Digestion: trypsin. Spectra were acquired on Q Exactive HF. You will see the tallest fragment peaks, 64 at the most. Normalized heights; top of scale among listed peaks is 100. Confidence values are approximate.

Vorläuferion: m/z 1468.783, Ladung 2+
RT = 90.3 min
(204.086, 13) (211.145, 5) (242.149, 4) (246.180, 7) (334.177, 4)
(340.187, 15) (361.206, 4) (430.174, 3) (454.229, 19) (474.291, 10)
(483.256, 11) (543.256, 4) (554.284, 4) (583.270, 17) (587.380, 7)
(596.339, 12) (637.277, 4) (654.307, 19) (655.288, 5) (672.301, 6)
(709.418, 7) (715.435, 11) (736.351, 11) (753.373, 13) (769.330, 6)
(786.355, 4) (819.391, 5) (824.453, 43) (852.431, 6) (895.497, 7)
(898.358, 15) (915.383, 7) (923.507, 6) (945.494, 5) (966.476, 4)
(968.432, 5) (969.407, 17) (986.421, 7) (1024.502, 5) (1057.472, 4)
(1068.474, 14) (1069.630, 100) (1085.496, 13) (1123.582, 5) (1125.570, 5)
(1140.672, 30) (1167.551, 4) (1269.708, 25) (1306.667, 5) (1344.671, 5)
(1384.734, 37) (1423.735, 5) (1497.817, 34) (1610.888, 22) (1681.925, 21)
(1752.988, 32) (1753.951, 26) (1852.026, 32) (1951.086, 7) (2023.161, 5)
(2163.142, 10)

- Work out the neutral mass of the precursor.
  Result 2935.551 Da; calc: (m/z − 1.00728) × 2.

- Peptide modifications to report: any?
  No modification to report.

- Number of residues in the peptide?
  Length: 28 residues.

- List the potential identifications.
  SMNPLENEAVVAALIDEAPGSLQLLDVK (90%)

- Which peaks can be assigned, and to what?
  internal PL 211.145
internal LQ 242.149
y2 246.180
internal PLE 340.187
y3 361.206
b4 430.174
internal NPLE 454.229
y4 474.291
internal PGSLQ 483.256
b5 543.256
internal PLENE 583.270
y5 587.380
internal PGSLQL 596.339
internal PLENEA 654.307
b6-NH3 655.288
b6 672.301
y6 715.435
b7-NH3 769.330
b7 786.355
b8-NH3 898.358
b8 915.383
b9-H2O 968.432
b9-NH3 969.407
b9 986.421
b10-NH3 1068.474
y10 1069.630
b10 1085.496
y11 1140.672
b11-NH3 1167.551
y12 1269.708
y13 1384.734
y14 1497.817
y15 1610.888
y16 1681.925
y17 1752.988
y18 1852.026
y19 1951.086

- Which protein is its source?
  SAM-dependent MTase RsmB/NOP-type domain-containing protein (DPMN_175301, A0A9D4IH51), residues 316 to 343 (other genes whose proteins hold it: 1).

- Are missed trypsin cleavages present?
  There are none.

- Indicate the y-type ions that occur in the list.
  y2, y3, y4, y5, y6, y10, y11, y12, y13, y14, y15, y16, y17, y18 and y19.